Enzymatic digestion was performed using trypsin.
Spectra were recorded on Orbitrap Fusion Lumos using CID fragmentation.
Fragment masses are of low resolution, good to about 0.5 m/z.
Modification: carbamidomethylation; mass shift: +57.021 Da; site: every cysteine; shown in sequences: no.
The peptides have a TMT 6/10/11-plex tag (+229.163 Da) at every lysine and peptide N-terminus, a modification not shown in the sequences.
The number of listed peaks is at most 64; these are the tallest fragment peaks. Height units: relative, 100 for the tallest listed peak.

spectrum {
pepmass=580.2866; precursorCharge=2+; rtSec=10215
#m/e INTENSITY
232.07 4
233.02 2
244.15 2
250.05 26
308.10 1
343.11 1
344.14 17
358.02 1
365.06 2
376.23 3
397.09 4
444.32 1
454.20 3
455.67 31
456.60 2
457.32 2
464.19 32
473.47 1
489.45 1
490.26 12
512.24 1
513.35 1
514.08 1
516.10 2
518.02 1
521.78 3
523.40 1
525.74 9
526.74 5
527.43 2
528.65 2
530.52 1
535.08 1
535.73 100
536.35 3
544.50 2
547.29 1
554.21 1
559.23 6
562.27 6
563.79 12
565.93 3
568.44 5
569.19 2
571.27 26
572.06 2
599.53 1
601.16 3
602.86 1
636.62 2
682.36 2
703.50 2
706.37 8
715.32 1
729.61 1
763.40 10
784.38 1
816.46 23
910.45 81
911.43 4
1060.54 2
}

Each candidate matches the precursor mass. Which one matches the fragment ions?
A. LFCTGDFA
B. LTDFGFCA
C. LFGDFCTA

Which one? B, LTDFGFCA. How many b and y ions does each candidate match? 2 for A, 10 for B and 3 for C.

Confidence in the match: firm, 99%
Fragment ions:
ion	m/z
y2-H2O	232.07
y2	250.05
y3	397.09
y4	454.20
b3	559.23
parent-H2O++	571.27
y5	601.16
b4	706.37
b5	763.40
b6	910.45
b6 13C	911.43